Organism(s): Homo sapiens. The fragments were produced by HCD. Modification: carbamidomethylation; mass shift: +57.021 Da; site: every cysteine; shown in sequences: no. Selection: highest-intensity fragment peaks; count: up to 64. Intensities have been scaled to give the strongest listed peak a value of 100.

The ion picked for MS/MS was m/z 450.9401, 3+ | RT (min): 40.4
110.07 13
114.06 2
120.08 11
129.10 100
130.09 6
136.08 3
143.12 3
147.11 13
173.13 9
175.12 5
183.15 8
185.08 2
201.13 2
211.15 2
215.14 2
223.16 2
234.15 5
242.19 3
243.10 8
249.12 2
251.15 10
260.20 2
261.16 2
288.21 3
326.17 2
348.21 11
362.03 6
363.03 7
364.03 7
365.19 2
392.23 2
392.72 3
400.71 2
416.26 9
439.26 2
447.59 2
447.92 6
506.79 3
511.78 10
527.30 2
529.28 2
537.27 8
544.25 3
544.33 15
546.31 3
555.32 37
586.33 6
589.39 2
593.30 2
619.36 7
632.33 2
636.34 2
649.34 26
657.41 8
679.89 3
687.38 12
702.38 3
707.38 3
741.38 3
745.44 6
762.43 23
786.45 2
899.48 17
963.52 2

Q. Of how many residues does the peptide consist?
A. Length: 12 residues.

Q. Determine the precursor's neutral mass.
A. That works out to 1349.798 Da: (m/z − 1.00728) × 3.

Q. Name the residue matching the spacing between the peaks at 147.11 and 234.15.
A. It works out to 87.04, which fits serine (S) (residue mass 87.03).

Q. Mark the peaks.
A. {"Imm-H": 110.07, "y1-H2O": 129.10, "y1-NH3": 130.09, "y1": 147.11, "y2": 234.15, "b2": 242.19, "int PLH": 348.21, "y3": 365.19, "y9^2": 506.79, "y10-H2O^2": 546.31, "y10^2": 555.32, "b5": 589.39, "y11^2": 619.36, "y6": 649.34, "y7": 762.43, "y8": 899.48}

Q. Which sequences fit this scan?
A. LKPLHIGLNMSK (99%)

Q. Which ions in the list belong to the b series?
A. b2 and b5.

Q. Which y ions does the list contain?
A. y1, y2, y3, y6, y7, y8, y9, y10 and y11.

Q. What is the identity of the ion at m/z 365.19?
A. That peak, m/z 365.19, is y3: the last 3 residues (MSK), charge 1+.

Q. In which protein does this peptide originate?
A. Glomulin (GLMN, Q92990), residues 506 to 517.